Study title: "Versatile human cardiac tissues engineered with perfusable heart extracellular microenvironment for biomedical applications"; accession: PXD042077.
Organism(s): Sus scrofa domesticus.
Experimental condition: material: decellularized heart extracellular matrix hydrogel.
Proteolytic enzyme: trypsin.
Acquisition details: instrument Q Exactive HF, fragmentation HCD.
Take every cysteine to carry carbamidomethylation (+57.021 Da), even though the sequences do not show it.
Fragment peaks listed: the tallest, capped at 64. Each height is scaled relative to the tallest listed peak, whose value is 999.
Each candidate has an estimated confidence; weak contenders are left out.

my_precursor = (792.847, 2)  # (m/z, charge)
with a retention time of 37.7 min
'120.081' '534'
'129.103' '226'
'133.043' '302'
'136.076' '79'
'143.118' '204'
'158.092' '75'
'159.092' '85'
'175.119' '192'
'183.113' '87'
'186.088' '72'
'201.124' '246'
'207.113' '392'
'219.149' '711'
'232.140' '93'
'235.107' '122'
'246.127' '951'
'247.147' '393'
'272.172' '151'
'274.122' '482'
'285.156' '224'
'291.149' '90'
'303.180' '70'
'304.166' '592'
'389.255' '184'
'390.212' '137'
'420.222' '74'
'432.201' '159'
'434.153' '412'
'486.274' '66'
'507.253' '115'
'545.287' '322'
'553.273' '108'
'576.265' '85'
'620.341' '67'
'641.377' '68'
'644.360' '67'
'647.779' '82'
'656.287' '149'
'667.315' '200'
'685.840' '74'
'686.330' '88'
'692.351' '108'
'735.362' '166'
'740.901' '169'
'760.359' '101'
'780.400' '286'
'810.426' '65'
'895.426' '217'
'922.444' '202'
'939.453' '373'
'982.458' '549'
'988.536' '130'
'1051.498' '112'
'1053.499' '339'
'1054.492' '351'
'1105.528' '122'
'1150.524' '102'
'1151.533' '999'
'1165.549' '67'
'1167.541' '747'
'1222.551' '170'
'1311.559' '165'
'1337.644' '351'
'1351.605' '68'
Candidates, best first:
1) CLCPDGFS(fo)LSSTGR [90%]
Chemical formula: C64H101N19O24S2
Calculated monoisotopic mass: 1583.6708 Da
Intensity explained: 38%
Bond coverage: 10 of 13
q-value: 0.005
What each peak is: 120.081 (imm F); 133.043 (a1); 158.092 (y1-NH3); 175.119 (y1); 232.140 (y2); 246.127 (a2); 274.122 (b2); 420.222 (y4); 434.153 (b3); 507.253 (y5); 576.265 (y11^2+); 620.341 (y6); 647.779 (y12-NH3^2+); 656.287 (y12^2+); 735.362 (y7); 939.453 (y9); 1054.492 (y10); 1151.533 (y11); 1311.559 (y12)